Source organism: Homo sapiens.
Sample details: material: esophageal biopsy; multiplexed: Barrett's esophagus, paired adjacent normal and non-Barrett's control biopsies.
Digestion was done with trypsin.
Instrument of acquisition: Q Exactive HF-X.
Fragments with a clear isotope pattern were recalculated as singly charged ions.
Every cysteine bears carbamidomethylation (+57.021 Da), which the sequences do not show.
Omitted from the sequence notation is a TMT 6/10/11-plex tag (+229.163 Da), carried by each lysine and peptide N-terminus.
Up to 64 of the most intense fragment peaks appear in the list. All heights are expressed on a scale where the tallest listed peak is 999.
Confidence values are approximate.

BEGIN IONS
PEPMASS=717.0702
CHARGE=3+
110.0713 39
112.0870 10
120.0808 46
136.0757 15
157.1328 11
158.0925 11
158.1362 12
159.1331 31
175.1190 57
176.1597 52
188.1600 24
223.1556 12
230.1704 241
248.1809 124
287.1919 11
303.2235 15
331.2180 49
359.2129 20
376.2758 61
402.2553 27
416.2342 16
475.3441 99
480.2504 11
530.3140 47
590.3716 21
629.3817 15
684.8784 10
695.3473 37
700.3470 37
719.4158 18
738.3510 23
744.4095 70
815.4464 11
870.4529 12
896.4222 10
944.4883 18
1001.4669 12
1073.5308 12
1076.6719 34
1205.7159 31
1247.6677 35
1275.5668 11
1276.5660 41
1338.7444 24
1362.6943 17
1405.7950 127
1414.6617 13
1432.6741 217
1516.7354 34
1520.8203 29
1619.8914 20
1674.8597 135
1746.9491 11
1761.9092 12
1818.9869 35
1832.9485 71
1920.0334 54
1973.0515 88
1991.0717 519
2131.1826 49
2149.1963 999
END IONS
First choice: TAQVDAEEKEDVK
Reliability: 99%
Could also be: n/a
PTMs: only the fixed ones
Theoretical neutral mass: 2148.1883 Da
Share of listed intensity explained: 53%
Cleavages seen: 12 of 12
Species: Homo sapiens
Measured neutral mass: 2148.189 Da
Specificity: one end was not made by the enzyme
Interpreted peaks:
mz,ion
376.2758,y1
475.3441,y2
590.3716,y3
719.4158,y4
1076.6719,y5
1205.7159,y6
1405.7950,y8
1520.8203,y9
1619.8914,y10
1818.9869,y12
331.2180,b1
402.2553,b2
530.3140,b3
629.3817,b4
744.4095,b5
815.4464,b6
944.4883,b7
1073.5308,b8
1674.8597,b11
303.2235,a1
2149.1963,parent
230.1704,intact tag